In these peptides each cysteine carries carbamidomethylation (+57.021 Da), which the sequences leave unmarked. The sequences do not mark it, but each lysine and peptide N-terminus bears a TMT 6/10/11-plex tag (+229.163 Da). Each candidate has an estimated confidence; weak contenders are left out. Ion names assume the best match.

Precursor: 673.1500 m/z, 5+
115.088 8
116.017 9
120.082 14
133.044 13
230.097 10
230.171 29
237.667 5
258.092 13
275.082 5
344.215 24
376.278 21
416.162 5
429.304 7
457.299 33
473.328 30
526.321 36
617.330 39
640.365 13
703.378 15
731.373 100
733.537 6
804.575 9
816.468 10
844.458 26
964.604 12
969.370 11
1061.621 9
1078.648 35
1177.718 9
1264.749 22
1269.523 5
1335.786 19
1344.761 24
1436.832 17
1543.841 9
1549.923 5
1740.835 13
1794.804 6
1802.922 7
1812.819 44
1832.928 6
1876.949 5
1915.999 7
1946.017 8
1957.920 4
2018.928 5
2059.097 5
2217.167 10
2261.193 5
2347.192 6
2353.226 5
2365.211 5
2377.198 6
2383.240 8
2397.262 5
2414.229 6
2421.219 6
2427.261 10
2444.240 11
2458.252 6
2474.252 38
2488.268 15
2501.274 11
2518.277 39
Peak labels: 376.278 is y1 +K, 733.537 is y2 +K, 804.575 is y3 +A, 964.604 is y4 +C, 1078.648 is y5 +N, 1177.718 is y6 +V, 1264.749 is y7 +S, 1335.786 is y8 +A, 1436.832 is y9 +T, 1549.923 is y10 +I, 1876.949 is y13 +SSD[+37.9469], 2261.193 is y17, 2421.219 is y18 +C, 2518.277 is y19 +P, 344.215 is b1 +N, 457.299 is b2 +L, 617.330 is b3 +C, 731.373 is b4 +N, 844.458 is b5 +I, 1812.819 is b14, 1061.621 is y5-NH3, 2501.274 is y19-NH3, 1794.804 is b14-H2O, 429.304 is a2, 703.378 is a4, 816.468 is a5, 230.097 is int(PC-CO), 258.092 is int(PC), 275.082 is int(CN), 416.162 is int(PCSA), 133.044 is immonium C(cam), 230.171 is tag ion
Sequences that fit:
1. NLCNIPCSALLSSDITASVNCAKK plus a calcium ion in place of two protons (+37.947 Da), site not determined, probability 90%
Source protein: Lysozyme C (LYZ, P00698) | Protein's organism: Gallus gallus | Measured neutral mass: 3360.714 Da

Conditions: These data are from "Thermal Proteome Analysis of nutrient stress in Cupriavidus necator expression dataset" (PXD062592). Sample source (organism): Cupriavidus necator H16. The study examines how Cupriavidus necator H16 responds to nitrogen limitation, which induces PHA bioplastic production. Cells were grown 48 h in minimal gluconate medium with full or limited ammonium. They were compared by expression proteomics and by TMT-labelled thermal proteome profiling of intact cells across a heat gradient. Sample conditions: strain: H16; material: cells. Proteins were subjected to digestion with trypsin. The instrument in this experiment was Q Exactive. Peaks come from MaxQuant's processed lists, in which most multiply charged fragments are given as 1+.